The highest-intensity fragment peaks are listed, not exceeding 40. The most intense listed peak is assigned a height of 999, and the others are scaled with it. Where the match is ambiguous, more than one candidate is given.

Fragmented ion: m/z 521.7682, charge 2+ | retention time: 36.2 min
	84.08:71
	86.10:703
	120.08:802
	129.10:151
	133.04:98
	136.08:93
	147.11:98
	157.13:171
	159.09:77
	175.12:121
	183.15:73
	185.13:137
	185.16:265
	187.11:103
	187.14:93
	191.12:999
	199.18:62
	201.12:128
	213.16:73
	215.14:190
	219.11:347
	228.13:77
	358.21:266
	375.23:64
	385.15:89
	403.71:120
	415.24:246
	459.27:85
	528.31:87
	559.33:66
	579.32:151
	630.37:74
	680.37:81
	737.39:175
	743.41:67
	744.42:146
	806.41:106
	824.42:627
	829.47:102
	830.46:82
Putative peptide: AFSGTGFSLR - 0.99
Mods: none; Formula: C47H71N13O14; Theoretical neutral mass: 1041.5243 Da; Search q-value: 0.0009; Protein: Ubiquitin fusion degradation protein 1 homolog (PSYICH_LOCUS8255, A0A9P0GBU5); Protein positions: 286-295; Protein's organism: Psylliodes chrysocephalus; Observed mass: 1041.522 Da
Labelled peaks:
  175.12 y1
  375.23 y3
  579.32 y5
  680.37 y6
  737.39 y7
  824.42 y8
  219.11 b2
  358.21 y3-NH3
  806.41 y8-H2O
  403.71 y8-H2O++
  191.12 a2
  201.12 internal-SL
  86.10 imm L/I
  120.08 imm F

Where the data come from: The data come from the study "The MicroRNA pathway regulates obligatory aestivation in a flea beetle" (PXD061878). Species of origin: Psylliodes chrysocephalus. Sample details: material: whole body, adult females (pool of 4). Digestion protease: trypsin. Tandem mass spectra were obtained on Q Exactive by means of HCD fragmentation.